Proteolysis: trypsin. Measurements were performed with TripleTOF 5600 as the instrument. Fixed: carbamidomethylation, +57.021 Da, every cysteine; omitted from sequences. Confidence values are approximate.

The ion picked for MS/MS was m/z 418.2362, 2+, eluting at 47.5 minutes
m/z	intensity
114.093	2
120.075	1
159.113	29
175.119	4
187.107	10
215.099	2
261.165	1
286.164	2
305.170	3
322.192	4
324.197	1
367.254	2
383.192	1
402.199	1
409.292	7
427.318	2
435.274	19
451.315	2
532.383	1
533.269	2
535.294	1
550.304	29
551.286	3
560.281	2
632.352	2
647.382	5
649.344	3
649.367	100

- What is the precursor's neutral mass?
  834.458 Da = 2 × (m/z − 1.00728).

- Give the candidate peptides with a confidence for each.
  SVVDLFR
P(correct): 99%

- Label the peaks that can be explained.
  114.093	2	unassigned
120.075	1	unassigned
159.113	29	a2
175.119	4	y1
187.107	10	b2
215.099	2	unassigned
261.165	1	unassigned
286.164	2	unassigned
305.170	3	unassigned
322.192	4	y2
324.197	1	unassigned
367.254	2	unassigned
383.192	1	b4-H2O
402.199	1	unassigned
409.292	7	unassigned
427.318	2	unassigned
435.274	19	y3
451.315	2	unassigned
532.383	1	unassigned
533.269	2	y4-NH3
535.294	1	unassigned
550.304	29	y4
551.286	3	unassigned
560.281	2	unassigned
632.352	2	y5-NH3
647.382	5	unassigned
649.344	3	unassigned
649.367	100	y5

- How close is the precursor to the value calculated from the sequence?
  Taking 418.2373 as the calculated m/z, the error equals -2.5 ppm.